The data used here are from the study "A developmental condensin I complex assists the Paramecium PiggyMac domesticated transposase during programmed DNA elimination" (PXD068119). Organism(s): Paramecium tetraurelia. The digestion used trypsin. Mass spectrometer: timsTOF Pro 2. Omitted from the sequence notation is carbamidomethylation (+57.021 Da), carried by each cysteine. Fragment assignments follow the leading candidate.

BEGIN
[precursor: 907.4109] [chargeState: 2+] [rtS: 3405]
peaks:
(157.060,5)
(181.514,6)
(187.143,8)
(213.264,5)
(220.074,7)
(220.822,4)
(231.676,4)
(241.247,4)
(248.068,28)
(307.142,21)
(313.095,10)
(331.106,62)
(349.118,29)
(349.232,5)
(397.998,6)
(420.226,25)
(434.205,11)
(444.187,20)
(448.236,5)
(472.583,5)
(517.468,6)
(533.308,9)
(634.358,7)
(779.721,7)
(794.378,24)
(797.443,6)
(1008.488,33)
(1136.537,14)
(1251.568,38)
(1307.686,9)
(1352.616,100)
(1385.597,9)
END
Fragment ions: 307.14 [y2], 420.23 [y3], 533.31 [y4], 634.36 [y5], 794.38 [y6], 1008.49 [y8], 1136.54 [y9], 1251.57 [y10], 1352.62 [y11], 248.07 [b2], 349.12 [b3], 331.11 [b3-H2O], 444.19 [b4-H2O], 220.07 [a2]
Interpretation: CSTITDQDVCTILCK
Probability: 0.60
Other candidates: CSTITDQDVCTLLCK, probability 0.35
Neutral mass: 1812.807 Da